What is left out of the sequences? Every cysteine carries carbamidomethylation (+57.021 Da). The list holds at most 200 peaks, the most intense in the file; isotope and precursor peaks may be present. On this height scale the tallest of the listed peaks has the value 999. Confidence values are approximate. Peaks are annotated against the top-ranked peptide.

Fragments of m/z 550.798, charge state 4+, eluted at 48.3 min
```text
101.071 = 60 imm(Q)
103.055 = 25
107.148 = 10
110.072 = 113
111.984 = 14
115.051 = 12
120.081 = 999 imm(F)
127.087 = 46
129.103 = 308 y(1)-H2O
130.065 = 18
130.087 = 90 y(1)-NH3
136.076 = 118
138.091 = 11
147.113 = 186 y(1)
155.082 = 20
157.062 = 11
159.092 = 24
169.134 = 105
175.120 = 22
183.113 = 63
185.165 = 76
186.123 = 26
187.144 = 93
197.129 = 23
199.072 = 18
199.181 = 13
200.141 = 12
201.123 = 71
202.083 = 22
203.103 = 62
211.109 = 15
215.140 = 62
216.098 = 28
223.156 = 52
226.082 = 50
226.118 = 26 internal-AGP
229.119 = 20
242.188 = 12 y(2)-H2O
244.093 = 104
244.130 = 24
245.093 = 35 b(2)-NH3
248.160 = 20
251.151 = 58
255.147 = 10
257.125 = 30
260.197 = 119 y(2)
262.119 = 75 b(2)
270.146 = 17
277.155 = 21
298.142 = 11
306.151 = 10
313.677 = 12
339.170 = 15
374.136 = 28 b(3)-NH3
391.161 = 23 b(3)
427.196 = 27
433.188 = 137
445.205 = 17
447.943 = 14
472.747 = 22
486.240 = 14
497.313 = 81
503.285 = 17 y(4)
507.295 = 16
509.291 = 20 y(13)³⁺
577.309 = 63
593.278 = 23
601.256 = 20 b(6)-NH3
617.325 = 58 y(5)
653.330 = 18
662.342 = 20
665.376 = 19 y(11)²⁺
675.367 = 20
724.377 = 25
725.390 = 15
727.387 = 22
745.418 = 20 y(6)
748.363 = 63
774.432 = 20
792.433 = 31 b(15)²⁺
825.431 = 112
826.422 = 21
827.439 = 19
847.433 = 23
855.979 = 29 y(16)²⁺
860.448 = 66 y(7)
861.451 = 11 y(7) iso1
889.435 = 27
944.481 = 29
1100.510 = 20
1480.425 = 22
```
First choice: FNEVGAGPVKDLIDKNQDLK
Confidence: very strong, 99%
PTMs: none
Formula: C97H158N26O32
Theoretical neutral mass: 2199.1535 Da
Bonds covered: 11 of 19
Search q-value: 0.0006
Neutral mass: 2199.163 Da

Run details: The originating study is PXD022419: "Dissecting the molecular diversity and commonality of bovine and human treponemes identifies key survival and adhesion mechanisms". Recorded for this sample: organism: Treponema pedis; material: cell pellet. The sample was digested using trypsin. The peptides were measured on Q Exactive.